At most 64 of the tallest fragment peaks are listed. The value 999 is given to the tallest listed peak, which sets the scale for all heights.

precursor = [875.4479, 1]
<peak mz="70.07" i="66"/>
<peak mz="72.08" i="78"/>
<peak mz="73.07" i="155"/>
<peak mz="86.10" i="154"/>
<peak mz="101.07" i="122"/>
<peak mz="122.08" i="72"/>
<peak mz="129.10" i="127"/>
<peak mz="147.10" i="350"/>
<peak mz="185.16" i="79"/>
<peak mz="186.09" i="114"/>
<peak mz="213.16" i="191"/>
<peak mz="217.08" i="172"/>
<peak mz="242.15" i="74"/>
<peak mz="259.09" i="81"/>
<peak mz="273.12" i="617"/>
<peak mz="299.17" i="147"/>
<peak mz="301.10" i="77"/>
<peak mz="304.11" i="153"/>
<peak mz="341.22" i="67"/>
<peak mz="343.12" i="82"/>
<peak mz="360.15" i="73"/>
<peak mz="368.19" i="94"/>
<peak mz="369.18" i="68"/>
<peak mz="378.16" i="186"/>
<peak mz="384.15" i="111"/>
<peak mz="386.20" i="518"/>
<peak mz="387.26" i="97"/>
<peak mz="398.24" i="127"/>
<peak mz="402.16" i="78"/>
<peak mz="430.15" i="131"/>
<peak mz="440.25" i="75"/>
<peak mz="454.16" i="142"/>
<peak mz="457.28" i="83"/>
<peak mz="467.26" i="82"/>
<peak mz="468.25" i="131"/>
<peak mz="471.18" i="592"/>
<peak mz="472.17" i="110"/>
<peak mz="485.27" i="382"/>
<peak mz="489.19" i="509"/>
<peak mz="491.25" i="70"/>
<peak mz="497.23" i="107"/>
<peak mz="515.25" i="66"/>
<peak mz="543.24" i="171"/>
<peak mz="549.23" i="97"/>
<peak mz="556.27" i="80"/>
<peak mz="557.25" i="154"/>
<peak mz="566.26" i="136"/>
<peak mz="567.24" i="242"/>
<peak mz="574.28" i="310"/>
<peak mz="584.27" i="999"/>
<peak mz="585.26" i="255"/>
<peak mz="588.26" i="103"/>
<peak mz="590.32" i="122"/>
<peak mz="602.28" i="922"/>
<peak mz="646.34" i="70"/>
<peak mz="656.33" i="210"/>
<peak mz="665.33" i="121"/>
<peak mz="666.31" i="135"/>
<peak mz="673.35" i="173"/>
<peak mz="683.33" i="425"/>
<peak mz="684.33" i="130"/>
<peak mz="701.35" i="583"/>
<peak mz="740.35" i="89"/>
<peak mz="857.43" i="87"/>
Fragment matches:
y4: 387.26
b2 +SE: 217.08
b3 +S: 304.11
b5 +GQ: 489.19
b6 +L: 602.28
b7 +V: 701.35
b4-H2O: 343.12
b5-H2O: 471.18
b5-NH3: 472.17
b6-H2O: 584.27
b7-H2O: 683.33
b7-NH3: 684.33
b8-H2O: 740.35
a6: 574.28
a7: 673.35
p-H2O: 857.43
internal LV-CO: 185.16
internal GQ: 186.09
internal LV: 213.16
internal QL: 242.15
internal SGQ: 273.12
internal GQL: 299.17
internal QLV: 341.22
internal SGQL: 386.20
internal GQLV: 398.24
internal ESGQ: 402.16
V immonium: 72.08
L/I immonium: 86.10
Q immonium: 101.07
Peptide candidates:
#1 SESGQLVGV, probability 0.99
Calculated monoisotopic mass: 874.4396 Da
Mass error: +1.2 ppm
Cleavages seen: 5 of 8
Protein's organism: Homo sapiens
Order taken from the database: S1-E2, G4-Q5, G8-V9

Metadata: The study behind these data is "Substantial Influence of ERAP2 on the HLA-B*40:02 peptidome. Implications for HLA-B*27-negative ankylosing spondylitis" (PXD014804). This one is from Homo sapiens. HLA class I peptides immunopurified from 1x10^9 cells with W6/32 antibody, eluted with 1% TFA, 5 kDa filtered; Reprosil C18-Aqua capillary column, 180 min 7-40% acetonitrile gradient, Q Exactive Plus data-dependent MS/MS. The sample: strain: HMy2.C1R transfected with HLA-B*40:02; material: B lymphoblastoid cells; extract: HLA class I-bound peptides (W6/32 immunoaffinity, acid elution). Digestion protocol: none (no protease). Acquired with HCD fragmentation.